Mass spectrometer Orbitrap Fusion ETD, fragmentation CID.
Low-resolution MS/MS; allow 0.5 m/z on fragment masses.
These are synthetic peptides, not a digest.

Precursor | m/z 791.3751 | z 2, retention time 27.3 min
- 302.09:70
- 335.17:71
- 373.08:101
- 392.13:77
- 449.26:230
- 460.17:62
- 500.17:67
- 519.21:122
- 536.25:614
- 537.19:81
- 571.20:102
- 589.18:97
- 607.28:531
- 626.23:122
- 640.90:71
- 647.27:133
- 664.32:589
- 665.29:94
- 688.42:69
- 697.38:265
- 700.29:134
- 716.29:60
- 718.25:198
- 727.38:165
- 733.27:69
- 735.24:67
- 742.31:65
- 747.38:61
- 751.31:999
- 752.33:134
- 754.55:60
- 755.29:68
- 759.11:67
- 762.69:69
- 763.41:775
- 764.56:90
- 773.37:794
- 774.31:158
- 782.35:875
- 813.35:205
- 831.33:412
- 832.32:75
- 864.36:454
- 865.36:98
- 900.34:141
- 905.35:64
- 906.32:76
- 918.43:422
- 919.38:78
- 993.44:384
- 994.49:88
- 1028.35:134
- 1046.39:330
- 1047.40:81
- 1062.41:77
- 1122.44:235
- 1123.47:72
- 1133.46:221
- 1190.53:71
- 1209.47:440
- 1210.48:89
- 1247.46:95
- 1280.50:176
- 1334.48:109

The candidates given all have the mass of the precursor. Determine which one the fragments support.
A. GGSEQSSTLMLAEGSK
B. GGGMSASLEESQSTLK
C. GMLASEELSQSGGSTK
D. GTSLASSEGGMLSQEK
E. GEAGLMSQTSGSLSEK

C
A count of matched b and y ions gives 5 for A, 2 for B, 26 for C, 3 for D and 2 for E.

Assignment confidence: high, 99%
Ions assigned: 302.09 is b3 | 335.17 is y3 | 373.08 is b4 | 392.13 is y4 | 449.26 is y5 | 460.17 is b5 | 519.21 is y6-NH3 | 536.25 is y6 | 537.19 is y6 iso1 | 571.20 is b6-H2O | 589.18 is b6 | 640.90 is y13²⁺ | 647.27 is y7-NH3 | 664.32 is y7 | 665.29 is y7 iso1 | 688.42 is y14-H2O²⁺ | 697.38 is y14²⁺ | 700.29 is b7-H2O | 718.25 is b7 | 733.27 is y8-H2O | 751.31 is y8 | 752.33 is y8 iso1 | 782.35 is parent-H2O²⁺ | 813.35 is b8-H2O | 831.33 is b8 | 832.32 is b8 iso1 | 864.36 is y9 | 865.36 is y9 iso1 | 900.34 is b9-H2O | 918.43 is b9 | 919.38 is b9 iso1 | 993.44 is y10 | 994.49 is y10 iso1 | 1028.35 is b10-H2O | 1046.39 is b10 | 1047.40 is b10 iso1 | 1122.44 is y11 | 1123.47 is y11 iso1 | 1133.46 is b11 | 1190.53 is b12 | 1209.47 is y12 | 1210.48 is y12 iso1 | 1247.46 is b13 | 1280.50 is y13 | 1334.48 is b14